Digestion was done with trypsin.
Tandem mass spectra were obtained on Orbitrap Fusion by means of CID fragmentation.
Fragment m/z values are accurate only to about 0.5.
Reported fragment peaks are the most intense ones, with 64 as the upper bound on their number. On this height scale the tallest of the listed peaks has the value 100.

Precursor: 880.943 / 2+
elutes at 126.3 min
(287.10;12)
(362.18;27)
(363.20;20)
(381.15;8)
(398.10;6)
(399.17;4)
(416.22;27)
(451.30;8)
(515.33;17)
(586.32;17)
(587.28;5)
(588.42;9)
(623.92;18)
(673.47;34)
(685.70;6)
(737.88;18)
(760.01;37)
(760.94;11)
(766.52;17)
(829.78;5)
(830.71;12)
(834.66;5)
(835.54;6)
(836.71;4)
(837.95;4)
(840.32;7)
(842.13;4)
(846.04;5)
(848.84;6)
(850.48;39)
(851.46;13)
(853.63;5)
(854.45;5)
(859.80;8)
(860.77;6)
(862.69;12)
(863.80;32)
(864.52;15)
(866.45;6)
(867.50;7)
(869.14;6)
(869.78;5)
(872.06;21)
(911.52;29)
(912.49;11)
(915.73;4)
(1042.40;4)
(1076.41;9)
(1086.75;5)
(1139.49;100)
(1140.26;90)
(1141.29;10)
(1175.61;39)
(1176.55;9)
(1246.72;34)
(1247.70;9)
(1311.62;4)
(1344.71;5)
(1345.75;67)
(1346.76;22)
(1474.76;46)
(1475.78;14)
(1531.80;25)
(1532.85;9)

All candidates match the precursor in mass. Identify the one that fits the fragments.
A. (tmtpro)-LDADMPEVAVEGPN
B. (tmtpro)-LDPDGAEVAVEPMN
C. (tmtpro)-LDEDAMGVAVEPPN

(tmtpro)-LDADMPEVAVEGPN, listed as A. Matches (b and y ions) = 14 for A, 0 for B and 2 for C.

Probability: 0.99
Interpreted peaks:
m/z 287.10: y3
m/z 416.22: y4
m/z 586.32: y6
m/z 911.52: y9
m/z 1042.40: y10
m/z 850.48: b5
m/z 1175.61: b8
m/z 1246.72: b9
m/z 1345.75: b10
m/z 1474.76: b11
m/z 1531.80: b12
m/z 515.33: y5 or b2-18
m/z 872.06: precursor-18^2
m/z 587.28: y6 M+1
m/z 851.46: b5 M+1
m/z 912.49: y9 M+1
m/z 1176.55: b8 M+1
m/z 1247.70: b9 M+1
m/z 1346.76: b10 M+1
m/z 1475.78: b11 M+1
m/z 1532.85: b12 M+1